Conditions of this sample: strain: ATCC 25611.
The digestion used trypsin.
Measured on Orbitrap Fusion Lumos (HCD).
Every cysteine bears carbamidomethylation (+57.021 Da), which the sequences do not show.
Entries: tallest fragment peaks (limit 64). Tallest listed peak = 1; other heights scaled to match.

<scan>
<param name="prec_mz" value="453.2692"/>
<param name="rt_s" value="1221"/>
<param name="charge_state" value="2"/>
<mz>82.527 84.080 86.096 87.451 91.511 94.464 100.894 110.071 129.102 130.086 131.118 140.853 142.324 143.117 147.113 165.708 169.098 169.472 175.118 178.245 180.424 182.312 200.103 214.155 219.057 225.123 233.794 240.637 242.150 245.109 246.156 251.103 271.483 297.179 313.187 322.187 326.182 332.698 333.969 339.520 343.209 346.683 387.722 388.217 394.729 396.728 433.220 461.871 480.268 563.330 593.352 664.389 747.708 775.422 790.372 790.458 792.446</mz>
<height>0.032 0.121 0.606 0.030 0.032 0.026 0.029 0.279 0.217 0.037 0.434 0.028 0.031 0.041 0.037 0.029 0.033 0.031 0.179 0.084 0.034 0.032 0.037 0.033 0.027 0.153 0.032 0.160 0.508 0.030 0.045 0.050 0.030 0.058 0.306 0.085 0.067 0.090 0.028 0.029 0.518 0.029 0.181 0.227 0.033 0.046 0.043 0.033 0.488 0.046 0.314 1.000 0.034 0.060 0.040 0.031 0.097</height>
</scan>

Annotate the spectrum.
175.118,y1
246.156,y2
343.209,y3
480.268,y4
240.637,y4(2+)
593.352,y5
297.179,y5(2+)
664.389,y6
332.698,y6(2+)
792.446,y7
396.728,y7(2+)
242.150,b2
313.187,b3
563.330,b5
326.182,y3-NH3
775.422,y7-NH3
388.217,y7-NH3(2+)
225.123,b2-NH3
214.155,a2
169.098,internal-PA
200.103,internal-QA
322.187,internal-AIH
86.096,imm L/I
110.071,imm H

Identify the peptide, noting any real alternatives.
LQAIHPAR - 99%

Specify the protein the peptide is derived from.
Cell envelope biogenesis protein LolA (CTM58_10055, A0A2M8TQ75), residues 136 to 143 (shared; other genes: 3).

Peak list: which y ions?
y1, y2, y3, y4, y5, y6 and y7.

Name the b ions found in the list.
b2, b3 and b5.

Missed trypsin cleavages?
No missed sites.